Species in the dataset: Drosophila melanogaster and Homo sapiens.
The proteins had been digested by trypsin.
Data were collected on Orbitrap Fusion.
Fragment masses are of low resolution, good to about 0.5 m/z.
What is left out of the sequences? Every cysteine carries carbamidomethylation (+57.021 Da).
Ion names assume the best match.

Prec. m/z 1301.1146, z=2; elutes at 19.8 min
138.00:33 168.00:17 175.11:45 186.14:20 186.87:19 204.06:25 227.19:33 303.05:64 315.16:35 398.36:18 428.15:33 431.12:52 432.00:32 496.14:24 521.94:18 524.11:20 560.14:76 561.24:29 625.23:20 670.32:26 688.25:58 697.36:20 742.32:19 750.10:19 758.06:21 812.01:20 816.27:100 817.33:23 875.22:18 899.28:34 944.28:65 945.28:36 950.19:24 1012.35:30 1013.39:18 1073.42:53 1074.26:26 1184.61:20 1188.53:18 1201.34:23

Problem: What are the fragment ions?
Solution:
175.11	y1 +R
303.05	y2 +Q
431.12	y3 +Q
560.14	y4 +E
688.25	y5 +Q
816.27	y6 +Q
944.28	y7 +Q
1073.42	y8 +E
1201.34	y9 +Q
227.19	b2 +LI
670.32	b6
899.28	b8 +TQ
1012.35	b9 +L
524.11	b5-NH3
561.24	y4+i
817.33	y6+i
945.28	y7+i
1013.39	b9+i
1074.26	y8+i

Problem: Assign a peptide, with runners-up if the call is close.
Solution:
1. LIGQEETQLQMEQEQQQEQQR 0.99

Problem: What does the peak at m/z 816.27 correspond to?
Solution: The ion at m/z 816.27 is y6, corresponding to the last 6 residues (QQEQQR), charge 1+.

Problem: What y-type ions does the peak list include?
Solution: y1, y2, y3, y4, y5, y6, y7, y8 and y9.